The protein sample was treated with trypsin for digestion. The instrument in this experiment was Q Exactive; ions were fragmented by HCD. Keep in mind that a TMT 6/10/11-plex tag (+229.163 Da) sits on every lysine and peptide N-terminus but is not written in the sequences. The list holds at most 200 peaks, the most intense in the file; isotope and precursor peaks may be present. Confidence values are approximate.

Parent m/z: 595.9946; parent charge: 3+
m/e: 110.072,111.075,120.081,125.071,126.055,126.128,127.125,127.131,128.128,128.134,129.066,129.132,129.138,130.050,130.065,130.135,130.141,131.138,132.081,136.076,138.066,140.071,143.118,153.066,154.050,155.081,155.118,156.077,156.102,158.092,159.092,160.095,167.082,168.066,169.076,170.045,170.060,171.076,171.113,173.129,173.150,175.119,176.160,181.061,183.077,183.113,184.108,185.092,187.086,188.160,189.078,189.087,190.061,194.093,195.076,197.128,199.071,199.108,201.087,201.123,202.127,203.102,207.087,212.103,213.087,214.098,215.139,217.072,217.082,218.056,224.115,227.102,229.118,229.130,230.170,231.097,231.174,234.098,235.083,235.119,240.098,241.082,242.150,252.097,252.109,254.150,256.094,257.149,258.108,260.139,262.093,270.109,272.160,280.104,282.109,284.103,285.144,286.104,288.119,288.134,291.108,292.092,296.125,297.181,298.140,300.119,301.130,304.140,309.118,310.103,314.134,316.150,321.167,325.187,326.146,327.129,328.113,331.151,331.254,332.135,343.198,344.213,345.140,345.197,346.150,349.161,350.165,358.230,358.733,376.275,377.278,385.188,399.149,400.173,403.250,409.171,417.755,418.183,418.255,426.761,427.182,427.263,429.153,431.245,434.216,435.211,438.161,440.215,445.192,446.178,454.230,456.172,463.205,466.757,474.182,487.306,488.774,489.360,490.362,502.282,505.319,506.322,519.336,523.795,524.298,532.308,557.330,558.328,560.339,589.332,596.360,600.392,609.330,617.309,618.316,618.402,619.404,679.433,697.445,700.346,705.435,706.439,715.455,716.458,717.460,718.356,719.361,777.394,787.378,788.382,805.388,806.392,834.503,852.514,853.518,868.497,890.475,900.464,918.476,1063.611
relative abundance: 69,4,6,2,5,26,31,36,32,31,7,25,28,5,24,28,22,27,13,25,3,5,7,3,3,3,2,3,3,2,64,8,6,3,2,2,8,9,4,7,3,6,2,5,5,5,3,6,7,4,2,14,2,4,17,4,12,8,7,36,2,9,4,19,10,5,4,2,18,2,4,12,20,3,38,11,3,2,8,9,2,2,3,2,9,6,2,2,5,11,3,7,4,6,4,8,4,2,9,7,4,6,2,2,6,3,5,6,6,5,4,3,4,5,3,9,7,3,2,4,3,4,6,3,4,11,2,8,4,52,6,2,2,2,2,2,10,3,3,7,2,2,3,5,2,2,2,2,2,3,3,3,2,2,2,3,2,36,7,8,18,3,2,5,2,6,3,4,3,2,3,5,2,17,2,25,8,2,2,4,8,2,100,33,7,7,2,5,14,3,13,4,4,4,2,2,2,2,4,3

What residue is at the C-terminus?
Lysine, K.

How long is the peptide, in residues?
Length: 12 residues.

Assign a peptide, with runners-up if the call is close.
#1 NSADTSIYSIEK, probability 99%

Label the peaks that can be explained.
y1 +K = 376.275 | y2 +E = 505.319 | y3 +I = 618.402 | y4 +S = 705.435 | y5 +Y = 868.497 | b1 +N = 344.213 | b2 +S = 431.245 | b3 +A = 502.282 | b4 +D = 617.309 | b5 +T = 718.356 | b6 +S = 805.388 | b7 +I = 918.476 | y2-18 = 487.306 | y3-18 = 600.392 | b5-18 = 700.346 | b6-18 = 787.378 | b7-18 = 900.464 | a2 = 403.250 | a6 = 777.394 | a7 = 890.475 | Y immonium = 136.076 | tag ion = 230.170 | reporter ion = 126.128 | reporter ion = 127.125 | reporter ion = 127.131 | reporter ion = 128.128 | reporter ion = 128.134 | reporter ion = 129.132 | reporter ion = 129.138 | reporter ion = 130.135 | reporter ion = 130.141 | reporter ion = 131.138 | tag ion M+1 = 231.174 | y1 M+1 = 377.278 | y2 M+1 = 506.322 | b4 M+1 = 618.316 | y3 M+1 = 619.404 | y4 M+1 = 706.439 | b5 M+1 = 719.361 | b6-18 M+1 = 788.382 | b6 M+1 = 806.392

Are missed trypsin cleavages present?
Missed cleavages: none.

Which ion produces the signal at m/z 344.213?
m/z 344.213, ion b1, the first residue (N), charge 1+.